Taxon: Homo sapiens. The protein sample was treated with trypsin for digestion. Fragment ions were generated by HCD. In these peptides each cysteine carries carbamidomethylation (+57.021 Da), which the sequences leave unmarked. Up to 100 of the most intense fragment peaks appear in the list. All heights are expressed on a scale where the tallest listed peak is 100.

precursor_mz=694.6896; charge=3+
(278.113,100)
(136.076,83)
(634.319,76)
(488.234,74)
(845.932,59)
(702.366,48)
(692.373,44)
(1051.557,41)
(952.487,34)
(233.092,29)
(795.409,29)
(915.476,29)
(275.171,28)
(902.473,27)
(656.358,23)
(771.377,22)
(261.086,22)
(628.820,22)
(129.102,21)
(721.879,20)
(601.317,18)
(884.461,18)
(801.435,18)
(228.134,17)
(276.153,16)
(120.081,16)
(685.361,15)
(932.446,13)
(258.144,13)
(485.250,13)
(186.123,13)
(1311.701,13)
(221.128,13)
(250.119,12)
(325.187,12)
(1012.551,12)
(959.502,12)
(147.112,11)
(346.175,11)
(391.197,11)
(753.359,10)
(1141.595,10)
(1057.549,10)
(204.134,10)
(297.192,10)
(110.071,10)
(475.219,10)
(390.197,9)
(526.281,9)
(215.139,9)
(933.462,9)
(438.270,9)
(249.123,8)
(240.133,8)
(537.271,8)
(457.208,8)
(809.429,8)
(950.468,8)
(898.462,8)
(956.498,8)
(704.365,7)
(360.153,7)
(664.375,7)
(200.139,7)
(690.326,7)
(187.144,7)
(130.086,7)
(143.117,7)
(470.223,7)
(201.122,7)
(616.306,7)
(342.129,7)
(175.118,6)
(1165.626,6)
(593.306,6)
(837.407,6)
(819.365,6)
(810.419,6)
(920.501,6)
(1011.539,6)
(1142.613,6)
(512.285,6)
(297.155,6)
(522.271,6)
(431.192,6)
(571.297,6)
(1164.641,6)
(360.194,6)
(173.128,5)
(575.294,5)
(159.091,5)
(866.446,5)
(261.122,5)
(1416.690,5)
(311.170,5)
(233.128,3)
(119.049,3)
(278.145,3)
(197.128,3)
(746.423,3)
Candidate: YNITFMGLEKLHPFDAGK via the M+1 peak [90%]
PTMs: none
Monoisotopic mass: 2080.0452 Da
Source protein: Histone deacetylase 11 (HDAC11, Q96DB2)
Protein's organism: Homo sapiens
Fragment matches: 110.071 [imm H], 120.081 [imm F], 129.102 [y1-H2O], 130.086 [y1-NH3], 136.076 [imm Y], 147.112 [y1], 186.123 [y2-H2O], 187.144 [internal IT-CO], 197.128 [internal IT-H2O], 200.139 [internal NI-CO], 204.134 [y2], 215.139 [internal IT], 221.128 [internal TF-CO], 228.134 [internal NI], 249.123 [internal TF], 250.119 [a2], 258.144 [y3-NH3], 261.086 [b2-NH3], 275.171 [y3], 278.113 [b2], 360.153 [internal PFD], 390.197 [y4], 391.197 [b3], 431.192 [internal MGLE], 475.219 [b4-NH3], 537.271 [y5], 571.297 [y10²⁺], 616.306 [y6-H2O], 634.319 [y6], 656.358 [y12²⁺], 721.879 [y13²⁺], 753.359 [y7-H2O], 771.377 [y7], 795.409 [y14²⁺], 845.932 [y15²⁺], 866.446 [y8-H2O], 884.461 [y8], 902.473 [y16²⁺], 959.502 [y17²⁺], 1012.551 [y9], 1141.595 [y10], 1311.701 [y12]